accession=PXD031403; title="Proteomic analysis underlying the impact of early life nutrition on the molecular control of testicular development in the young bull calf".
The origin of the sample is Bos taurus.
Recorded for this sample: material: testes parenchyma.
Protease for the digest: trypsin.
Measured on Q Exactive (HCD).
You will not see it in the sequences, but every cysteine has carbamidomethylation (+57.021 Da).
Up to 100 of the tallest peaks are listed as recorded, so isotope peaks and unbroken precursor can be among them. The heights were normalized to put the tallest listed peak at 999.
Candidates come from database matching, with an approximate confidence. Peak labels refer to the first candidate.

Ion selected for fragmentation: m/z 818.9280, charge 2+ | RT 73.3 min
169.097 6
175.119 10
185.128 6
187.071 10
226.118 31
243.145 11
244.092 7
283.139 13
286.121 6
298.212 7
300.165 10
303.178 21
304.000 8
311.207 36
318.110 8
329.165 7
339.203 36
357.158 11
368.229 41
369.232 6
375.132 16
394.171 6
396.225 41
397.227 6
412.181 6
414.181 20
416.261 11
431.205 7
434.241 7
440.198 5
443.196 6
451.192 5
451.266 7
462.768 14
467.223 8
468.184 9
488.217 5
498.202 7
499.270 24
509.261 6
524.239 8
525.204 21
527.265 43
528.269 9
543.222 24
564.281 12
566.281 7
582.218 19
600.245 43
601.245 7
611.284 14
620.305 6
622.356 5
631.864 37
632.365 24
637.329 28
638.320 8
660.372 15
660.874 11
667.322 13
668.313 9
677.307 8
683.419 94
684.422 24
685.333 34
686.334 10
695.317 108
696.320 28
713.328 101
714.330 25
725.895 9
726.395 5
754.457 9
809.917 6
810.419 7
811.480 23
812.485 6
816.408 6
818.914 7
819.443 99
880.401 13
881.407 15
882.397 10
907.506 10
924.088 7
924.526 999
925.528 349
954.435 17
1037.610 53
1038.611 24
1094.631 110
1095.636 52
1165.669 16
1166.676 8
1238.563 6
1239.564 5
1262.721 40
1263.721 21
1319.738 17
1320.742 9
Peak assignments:
- y1, 175.119
- y3, 303.178
- y4, 416.261
- y7, 683.419
- y8, 754.457
- y9, 811.480
- y10, 924.526
- y10^2, 462.768
- y11, 1037.610
- y12, 1094.631
- y13, 1165.669
- y14, 1262.721
- y14^2, 631.864
- y15, 1319.738
- y15^2, 660.372
- y16^2, 725.895
- b2, 187.071
- b3, 318.110
- b4, 375.132
- b6, 543.222
- b7, 600.245
- b8, 713.328
- b11, 954.435
- y10-NH3, 907.506
- b8-H2O, 695.317
- a8, 685.333
- parent-H2O^2, 809.917
- parent-NH3^2, 810.419
- PA internal, 169.097
- GPA internal, 226.118
- GPAG internal, 283.139
- MGP internal, 286.121
- PAGI internal, 339.203
- MGPA internal, 357.158
- b7 13C, 601.245
- y14^2 13C, 632.365
- y15^2 13C, 660.874
- y7 13C, 684.422
- a8 13C, 686.334
- b8-H2O 13C, 696.320
- b8 13C, 714.330
- y16^2 13C, 726.395
- y9 13C, 812.485
- y10 13C, 925.528
- y11 13C, 1038.611
- y12 13C, 1095.636
- y13 13C, 1166.676
- y14 13C, 1263.721
- y15 13C, 1320.742
Peptide call: GEMGPAGIP[Oxidation]GAPGLIGAR
Confidence in the match: 99%
Runners-up: nothing close
Mods: oxidation on P9; Chemical formula: C70H117N21O22S; From protein: Collagen alpha-1(III) chain (COL3A1, P04258); Location: 240-257; Order not shown by the fragments: G1-E2, P12-L14, G16-A17